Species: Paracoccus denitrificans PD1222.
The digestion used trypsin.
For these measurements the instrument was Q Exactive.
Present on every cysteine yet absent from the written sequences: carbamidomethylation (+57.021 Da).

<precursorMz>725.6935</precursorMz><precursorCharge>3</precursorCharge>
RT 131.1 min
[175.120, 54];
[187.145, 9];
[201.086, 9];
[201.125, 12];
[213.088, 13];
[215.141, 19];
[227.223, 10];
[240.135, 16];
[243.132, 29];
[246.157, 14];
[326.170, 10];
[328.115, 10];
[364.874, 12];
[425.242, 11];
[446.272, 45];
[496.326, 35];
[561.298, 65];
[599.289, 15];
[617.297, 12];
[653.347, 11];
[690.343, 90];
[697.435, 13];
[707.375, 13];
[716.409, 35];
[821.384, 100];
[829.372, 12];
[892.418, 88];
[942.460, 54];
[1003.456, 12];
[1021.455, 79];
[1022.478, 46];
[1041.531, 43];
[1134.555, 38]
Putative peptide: EKMIDPDLVIEAMEDSLAR (almost certain)
Mods: none | Precursor error: -0.6 ppm | Bond coverage: 12 of 18 | Source protein: Transcription termination/antitermination protein NusA (nusA, A1B585) | Residues: 21-39 | Neutral mass: 2174.059 Da
Matched peaks:
m/z 175.120: y1+
m/z 201.086: internal EA
m/z 201.125: internal SL
m/z 213.088: internal DP
m/z 215.141: internal IE-CO
m/z 240.135: b2-H2O+
m/z 243.132: internal IE
m/z 246.157: y2+
m/z 326.170: internal IDP
m/z 328.115: internal DPD
m/z 425.242: internal PDLV
m/z 446.272: y4+
m/z 561.298: y5+
m/z 599.289: b5-H2O+
m/z 617.297: b5+
m/z 690.343: y6+
m/z 821.384: y7+
m/z 829.372: b7+
m/z 892.418: y8+
m/z 942.460: b8+
m/z 1003.456: y9-H2O+
m/z 1021.455: y9+
m/z 1041.531: b9+
m/z 1134.555: y10+